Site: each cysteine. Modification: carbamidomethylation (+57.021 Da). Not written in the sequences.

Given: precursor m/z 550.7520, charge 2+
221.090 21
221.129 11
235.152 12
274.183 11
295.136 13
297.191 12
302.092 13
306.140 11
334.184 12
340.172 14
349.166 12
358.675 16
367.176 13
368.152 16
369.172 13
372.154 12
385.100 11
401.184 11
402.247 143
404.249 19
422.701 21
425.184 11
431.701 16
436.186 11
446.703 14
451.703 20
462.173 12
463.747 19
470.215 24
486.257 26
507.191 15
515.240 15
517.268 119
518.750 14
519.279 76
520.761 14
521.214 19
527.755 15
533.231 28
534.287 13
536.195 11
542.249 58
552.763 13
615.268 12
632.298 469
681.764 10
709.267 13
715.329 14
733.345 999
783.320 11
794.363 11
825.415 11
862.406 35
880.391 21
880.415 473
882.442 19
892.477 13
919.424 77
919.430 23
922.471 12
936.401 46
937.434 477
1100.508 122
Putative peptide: YGFTDDQVR
Confidence: almost certain
Other possibilities: -
Modified residues: none
Chemical formula: C48H69N13O17
Theoretical neutral mass: 1099.4934 Da
Matched intensity: 73%
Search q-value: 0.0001
Taxon: Caulobacter vibrioides
Annotated peaks: 221.09 = b(2), 274.18 = y(2), 367.18 = y(6)++, 402.25 = y(3), 431.70 = y(7)-H2O++, 517.27 = y(4), 615.27 = y(5)-NH3, 632.30 = y(5), 715.33 = y(6)-H2O, 733.35 = y(6), 862.41 = y(7)-H2O, 880.42 = y(7), 919.43 = y(8)-H2O, 937.43 = y(8)

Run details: The sample derives from Caulobacter vibrioides NA1000. The sample: strain: NA1000; medium: PYE. The protein sample was treated with trypsin for digestion. MS instrument: timsTOF Pro.